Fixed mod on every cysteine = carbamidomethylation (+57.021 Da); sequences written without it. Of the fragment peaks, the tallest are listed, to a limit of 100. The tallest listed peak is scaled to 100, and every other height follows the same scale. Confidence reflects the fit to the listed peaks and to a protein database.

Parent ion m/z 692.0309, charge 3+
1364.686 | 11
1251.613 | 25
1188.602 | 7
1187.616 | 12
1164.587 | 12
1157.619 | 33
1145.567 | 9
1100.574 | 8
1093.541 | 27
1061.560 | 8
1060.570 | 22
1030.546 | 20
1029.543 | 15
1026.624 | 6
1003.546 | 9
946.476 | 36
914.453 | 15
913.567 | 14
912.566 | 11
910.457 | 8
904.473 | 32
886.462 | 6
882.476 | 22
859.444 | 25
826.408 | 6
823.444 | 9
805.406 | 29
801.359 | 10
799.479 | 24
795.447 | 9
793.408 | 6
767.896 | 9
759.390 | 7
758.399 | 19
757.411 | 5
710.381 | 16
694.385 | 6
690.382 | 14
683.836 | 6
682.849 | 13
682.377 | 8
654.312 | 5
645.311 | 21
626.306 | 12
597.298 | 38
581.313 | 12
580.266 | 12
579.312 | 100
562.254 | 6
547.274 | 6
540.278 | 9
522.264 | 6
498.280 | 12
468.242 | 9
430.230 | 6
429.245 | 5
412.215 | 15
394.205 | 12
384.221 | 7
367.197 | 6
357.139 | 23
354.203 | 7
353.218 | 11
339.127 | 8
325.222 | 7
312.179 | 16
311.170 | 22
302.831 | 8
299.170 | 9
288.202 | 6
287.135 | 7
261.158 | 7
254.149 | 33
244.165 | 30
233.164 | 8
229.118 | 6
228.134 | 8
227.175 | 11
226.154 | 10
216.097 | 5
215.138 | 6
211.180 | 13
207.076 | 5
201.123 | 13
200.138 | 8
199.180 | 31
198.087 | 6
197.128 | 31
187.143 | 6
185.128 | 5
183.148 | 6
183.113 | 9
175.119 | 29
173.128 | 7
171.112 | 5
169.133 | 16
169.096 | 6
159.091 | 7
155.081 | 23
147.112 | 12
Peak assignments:
175.12	y1 +R
312.18	y2 +H
498.28	y4 +SV
645.31	y5 +M[+15.9949]
758.40	y6 +I
859.44	y7 +T
430.23	y7 2+
946.48	y8 +S
1093.54	y9 +F
547.27	y9 2+
1164.59	y10 +A
1251.61	y11 +S
626.31	y11 2+
1364.69	y12 +I
682.85	y12 2+
767.90	y14 2+ +GI
197.13	b2 +[+26.0157]-LG
311.17	b3 +N
412.22	b4 +T
540.28	b5 +Q
597.30	b6 +G
710.38	b7 +I
581.31	y5-CH4SO
795.45	y7-CH4SO
882.48	y8-CH4SO
1029.54	y9-CH4SO
1187.62	y11-CH4SO
759.39	y14-NH3 2+
394.21	b4-H2O
522.26	b5-H2O
580.27	b6-NH3
169.13	a2
384.22	a4
287.14	internal-TQG
299.17	internal-QGI
Best hit: [+26.0157]-LGNTQGIISAFSTIM[+15.9949]SVHR - 0.90
Monoisotopic mass: 2073.0677 Da; Precursor mass error: +1.5 ppm; Intensity explained: 40%; Protein: ATP synthase peripheral stalk subunit OSCP, mitochondrial (Atp5po, Q9DB20); Residues: 118-136; Species: Mus musculus; Order taken from the database: L1-G2, S16-V17

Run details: Sampled organism(s): Mus musculus. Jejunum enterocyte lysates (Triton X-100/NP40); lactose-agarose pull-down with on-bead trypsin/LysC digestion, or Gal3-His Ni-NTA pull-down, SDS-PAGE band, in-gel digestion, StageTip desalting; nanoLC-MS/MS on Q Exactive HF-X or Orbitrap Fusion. Conditions of this sample: strain: C57BL/6; material: jejunum enterocytes. Peptides were generated by digestion with trypsin. Fragmentation type: HCD.